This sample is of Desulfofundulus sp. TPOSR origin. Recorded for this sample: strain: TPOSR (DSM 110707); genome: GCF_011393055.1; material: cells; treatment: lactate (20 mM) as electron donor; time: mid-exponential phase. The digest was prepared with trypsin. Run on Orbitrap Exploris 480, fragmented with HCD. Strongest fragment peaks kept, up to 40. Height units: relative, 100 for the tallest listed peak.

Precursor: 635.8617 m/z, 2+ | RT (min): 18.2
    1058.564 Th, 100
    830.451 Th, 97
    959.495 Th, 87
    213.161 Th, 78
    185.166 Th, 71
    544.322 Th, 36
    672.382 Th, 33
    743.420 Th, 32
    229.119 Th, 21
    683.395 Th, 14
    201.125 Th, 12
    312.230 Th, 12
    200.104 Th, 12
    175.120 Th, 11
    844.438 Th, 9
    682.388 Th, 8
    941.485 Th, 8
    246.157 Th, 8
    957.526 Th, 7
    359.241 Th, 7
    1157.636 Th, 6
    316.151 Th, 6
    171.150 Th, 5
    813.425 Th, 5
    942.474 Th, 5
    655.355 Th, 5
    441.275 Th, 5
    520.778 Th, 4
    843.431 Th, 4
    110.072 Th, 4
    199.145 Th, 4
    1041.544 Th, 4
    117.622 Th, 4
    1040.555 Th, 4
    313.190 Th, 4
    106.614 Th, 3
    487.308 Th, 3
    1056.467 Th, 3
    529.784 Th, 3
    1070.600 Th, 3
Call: LVVESAQGQLAR [99%]
PTMs: none
Molecular formula: C54H95N17O18
Error: +3.7 ppm
Intensity explained: 91%
Cleavages seen: 10 of 11
Source protein: 2-oxoglutarate ferredoxin oxidoreductase subunit alpha (SAMN02745219_02100, A0A1M6HUB1)
Neutral mass: 1269.709 Da
Cleavage: one end was not made by the enzyme
Fragment annotation: 171.150: int VV-CO | 175.120: y1 | 185.166: a2 | 199.145: int VV | 200.104: int AQ | 201.125: int VE-CO | 213.161: b2 | 229.119: int VE | 246.157: y2 | 312.230: b3 | 313.190: int QLA | 316.151: int VES | 359.241: y3 | 441.275: b4 | 520.778: y10-H2O 2+ | 529.784: y10 2+ | 544.322: y5 | 655.355: y6-NH3 | 672.382: y6 | 743.420: y7 | 813.425: y8-NH3 | 830.451: y8 | 941.485: y9-H2O | 942.474: y9-NH3 | 959.495: y9 | 1040.555: y10-H2O | 1041.544: y10-NH3 | 1058.564: y10 | 1157.636: y11